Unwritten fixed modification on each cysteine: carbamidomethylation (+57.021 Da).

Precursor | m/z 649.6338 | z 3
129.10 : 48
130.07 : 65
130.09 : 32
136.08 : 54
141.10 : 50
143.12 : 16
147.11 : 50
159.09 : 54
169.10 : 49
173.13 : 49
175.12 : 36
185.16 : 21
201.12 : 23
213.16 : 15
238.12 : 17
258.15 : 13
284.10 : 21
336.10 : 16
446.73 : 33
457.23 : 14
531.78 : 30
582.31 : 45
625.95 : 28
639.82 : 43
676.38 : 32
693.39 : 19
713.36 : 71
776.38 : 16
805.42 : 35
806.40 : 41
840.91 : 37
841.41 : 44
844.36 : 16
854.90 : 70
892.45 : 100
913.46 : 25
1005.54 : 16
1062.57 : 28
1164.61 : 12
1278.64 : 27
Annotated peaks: 147.11 -> y1; 676.38 -> y5; 805.42 -> y6; 892.45 -> y7; 446.73 -> y7++; 1005.54 -> y8; 1062.57 -> y9; 531.78 -> y9++; 582.31 -> y10++; 1278.64 -> y11; 639.82 -> y11++; 713.36 -> y12++; 806.40 -> y13++; 625.95 -> y15+++; 169.10 -> b2; 336.10 -> b3; 129.10 -> y1-H2O; 130.09 -> y1-NH3; 258.15 -> y2-H2O; 840.91 -> y14-H3PO4++; 238.12 -> b3-H3PO4; 844.36 -> b8-H3PO4; 141.10 -> a2; 173.13 -> internal LS-CO; 201.12 -> internal LS; 159.09 -> W immonium; 841.41 -> y14-H3PO4++ iso1
Rank 1: APS[Phospho]WFDTGLSEMRLEK
Probability correct: 99%
Mods: phosphorylation on S3 | Elemental formula: C83H128N21O29PS | Monoisotopic mass: 1945.8645 Da | Mass error: +7.7 ppm | Matched intensity: 73% | Bonds covered: 12 of 15 | Observed mass: 1945.880 Da | Stretches of unproven order: M12-E15

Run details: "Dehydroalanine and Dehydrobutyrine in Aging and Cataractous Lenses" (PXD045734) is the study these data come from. The sample was prepared from Homo sapiens. The sample: material: lens fiber cells; extract: urea-insoluble fraction; lens region: cortex. Enzymatic digestion was performed using trypsin. Note that the data were acquired on Q Exactive with HCD fragmentation.